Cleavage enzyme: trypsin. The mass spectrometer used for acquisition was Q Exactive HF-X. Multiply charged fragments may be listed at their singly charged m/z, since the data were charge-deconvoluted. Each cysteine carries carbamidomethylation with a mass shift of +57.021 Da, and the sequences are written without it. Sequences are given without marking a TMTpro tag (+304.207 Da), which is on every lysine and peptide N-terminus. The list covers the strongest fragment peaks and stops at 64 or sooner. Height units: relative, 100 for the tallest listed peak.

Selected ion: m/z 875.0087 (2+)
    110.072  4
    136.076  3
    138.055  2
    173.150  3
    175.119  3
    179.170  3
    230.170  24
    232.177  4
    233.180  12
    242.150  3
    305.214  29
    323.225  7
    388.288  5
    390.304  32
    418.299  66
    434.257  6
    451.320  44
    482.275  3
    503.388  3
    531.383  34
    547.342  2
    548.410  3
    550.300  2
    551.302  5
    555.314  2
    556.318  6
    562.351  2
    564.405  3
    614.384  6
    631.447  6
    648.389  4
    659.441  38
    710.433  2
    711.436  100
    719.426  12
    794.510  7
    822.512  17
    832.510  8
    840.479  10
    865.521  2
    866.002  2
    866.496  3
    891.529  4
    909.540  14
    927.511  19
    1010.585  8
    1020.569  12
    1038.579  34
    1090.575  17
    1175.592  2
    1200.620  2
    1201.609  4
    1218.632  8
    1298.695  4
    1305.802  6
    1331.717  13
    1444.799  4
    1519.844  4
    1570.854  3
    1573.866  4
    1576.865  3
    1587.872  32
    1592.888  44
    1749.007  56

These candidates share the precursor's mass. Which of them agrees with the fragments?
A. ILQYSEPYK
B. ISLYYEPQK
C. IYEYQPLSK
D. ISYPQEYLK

A = ILQYSEPYK.

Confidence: 0.99
Explained peaks: 136.076: imm. Y, 242.150: int(LQ), 305.214: intact tag, 390.304: a1, 418.299: b1, 451.320: y1, 503.388: a2, 531.383: b2, 614.384: y2, 631.447: a3, 659.441: b3, 711.436: y3, 794.510: a4, 822.512: b4, 840.479: y4, 866.002: precursor-H2O 2+, 866.496: precursor-NH3 2+, 891.529: b5-H2O, 909.540: b5, 927.511: y5, 1010.585: a6, 1020.569: b6-H2O, 1038.579: b6, 1090.575: y6, 1200.620: y7-H2O, 1201.609: y7-NH3, 1218.632: y7, 1298.695: b8, 1331.717: y8, 1749.007: precursor